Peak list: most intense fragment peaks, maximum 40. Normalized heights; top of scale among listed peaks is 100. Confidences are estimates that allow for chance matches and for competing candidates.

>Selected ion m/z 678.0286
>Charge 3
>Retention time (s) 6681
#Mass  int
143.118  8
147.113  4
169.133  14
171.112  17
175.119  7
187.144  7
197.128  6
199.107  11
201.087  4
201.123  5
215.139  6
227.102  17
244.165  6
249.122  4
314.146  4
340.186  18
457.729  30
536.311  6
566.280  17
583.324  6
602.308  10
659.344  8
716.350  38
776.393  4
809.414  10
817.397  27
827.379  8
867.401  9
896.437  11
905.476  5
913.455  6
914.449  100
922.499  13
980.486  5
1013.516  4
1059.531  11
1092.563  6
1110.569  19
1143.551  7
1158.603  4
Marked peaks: a2 143.118, PV-CO internal 169.133, b2 171.112, y1 175.119, PV internal 197.128, PT internal 199.107, PE internal 227.102, NGAA internal 314.146, PEL internal 340.186, y10 2+ 457.729, PELPV internal 536.311, b7 583.324, y6 602.308, y8 716.350, b9 809.414, y9 817.397, y10-H2O 896.437, b10-NH3 905.476, y10 914.449, b10 922.499, y11 1013.516, y12-H2O 1092.563, y12 1110.569
Ranking: {"GIVNGAAPELPVPTGGPMAGAR": "good"}
Modified residues: none
Chemical formula: C88H146N26O27S
Precursor error: +3.4 ppm
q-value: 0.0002
Organism: Mus musculus
Neutral mass: 2031.064 Da

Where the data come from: The sample was obtained from Mus musculus. The sample: material: whole brain; genotype: microglia-specific Grb2 knockout (Cx3cr1-Cre Grb2 fl/fl); health: hydrocephalus. Enzyme: trypsin. How were the spectra acquired? On Q Exactive Plus, using HCD.